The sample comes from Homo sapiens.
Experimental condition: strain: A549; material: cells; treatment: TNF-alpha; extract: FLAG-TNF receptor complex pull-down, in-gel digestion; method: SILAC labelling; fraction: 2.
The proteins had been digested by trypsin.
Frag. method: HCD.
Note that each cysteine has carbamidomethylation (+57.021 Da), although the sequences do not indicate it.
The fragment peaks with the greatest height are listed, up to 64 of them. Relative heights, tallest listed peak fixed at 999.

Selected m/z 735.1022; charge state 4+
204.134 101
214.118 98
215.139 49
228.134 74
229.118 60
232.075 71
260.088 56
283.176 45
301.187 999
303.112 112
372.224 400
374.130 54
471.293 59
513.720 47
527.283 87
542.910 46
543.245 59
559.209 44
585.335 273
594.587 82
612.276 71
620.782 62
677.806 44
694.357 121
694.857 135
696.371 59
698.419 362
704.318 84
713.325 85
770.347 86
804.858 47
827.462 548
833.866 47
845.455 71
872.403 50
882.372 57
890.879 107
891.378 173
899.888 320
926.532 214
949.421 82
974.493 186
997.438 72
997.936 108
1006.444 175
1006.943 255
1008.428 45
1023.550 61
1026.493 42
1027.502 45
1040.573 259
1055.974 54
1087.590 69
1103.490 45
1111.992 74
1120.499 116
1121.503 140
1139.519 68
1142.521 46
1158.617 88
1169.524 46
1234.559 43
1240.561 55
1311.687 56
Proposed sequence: [+42.0106]-NHKEEMSQLTGQNSGDVNVEINVAPGK
Estimated confidence: very likely, 90%
Precursor error: -4.7 ppm | Source protein: Keratin, type I cytoskeletal 9 (KRT9, P35527) | Position in protein: 291-317 | Taxon: Homo sapiens
Peaks accounted for:
- y3, 301.187
- y8, 827.462
- y4, 372.224
- y7, 698.419
- b16^2+, 899.888
- y6, 585.335
- y10, 1040.573
- b18^2+ isotope, 1006.943
- y9, 926.532
- b18^2+, 1006.444
- b16-NH3^2+, 891.378
- b9-H2O, 1121.503
- b20^2+, 1120.499
- b18-NH3^2+, 997.936
- b16-H2O^2+, 890.879
- y2, 204.134
- internal VN, 214.118
- b13^2+, 770.347
- b12^2+, 713.325
- b19^3+, 704.318
- b17^2+, 949.421
- internal IN, 228.134
- b20-NH3^2+, 1111.992
- b18-H2O^2+, 997.438
- b10-NH3^2+, 612.276
- b9, 1139.519
- b10^2+, 620.782
- y10-NH3, 1023.550
- internal VE, 229.118
- b14^3+ isotope, 543.245
- y5, 471.293
- internal SGD, 260.088
- y13, 1311.687
- b10, 1240.561
- internal NSGD, 374.130
- b19^2+, 1055.974
- internal LT, 215.139
- b8^2+, 513.720
- b15-NH3^2+, 833.866
- b14-H2O^2+, 804.858
- b14^3+, 542.910
- y3-H2O, 283.176
- b8-H2O, 1008.428